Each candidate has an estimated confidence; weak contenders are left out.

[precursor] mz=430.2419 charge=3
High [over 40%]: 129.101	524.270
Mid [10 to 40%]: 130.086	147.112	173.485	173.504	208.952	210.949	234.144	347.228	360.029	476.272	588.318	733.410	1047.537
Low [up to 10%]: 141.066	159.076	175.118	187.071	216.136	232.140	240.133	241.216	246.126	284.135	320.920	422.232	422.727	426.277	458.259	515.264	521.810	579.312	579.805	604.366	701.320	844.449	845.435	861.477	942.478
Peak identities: 129.101 -> y1-H2O, 130.086 -> y1-NH3, 147.112 -> y1, 159.076 -> int. GE-CO, 187.071 -> int. GE, 216.136 -> y2-H2O, 234.144 -> y2, 347.228 -> y3, 422.232 -> y7-H2O²⁺, 422.727 -> y7-NH3²⁺, 458.259 -> y4-H2O, 476.272 -> y4, 515.264 -> y9-H2O²⁺, 524.270 -> y9²⁺, 579.312 -> y10-H2O²⁺, 579.805 -> y10-NH3²⁺, 588.318 -> y10²⁺, 604.366 -> y5, 733.410 -> y6, 844.449 -> y7-NH3, 861.477 -> y7, 942.478 -> b8, 1047.537 -> y9
What it could be:
  IKGEQEKELSK [secure, 99%]
Mods: none
Elemental formula: C55H97N15O20
Precursor error: +0.3 ppm
Backbone bonds with an ion: 9 of 10
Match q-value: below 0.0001
Measured neutral mass: 1287.704 Da

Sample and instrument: The material is from Mus musculus. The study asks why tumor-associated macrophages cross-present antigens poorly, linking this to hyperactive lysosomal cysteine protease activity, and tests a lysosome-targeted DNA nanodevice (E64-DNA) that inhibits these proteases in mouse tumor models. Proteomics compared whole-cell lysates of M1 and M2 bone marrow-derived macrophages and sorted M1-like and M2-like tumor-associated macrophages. Proteolysis: trypsin. The fragmentation method was HCD, and the measurements were made on Orbitrap Fusion Lumos.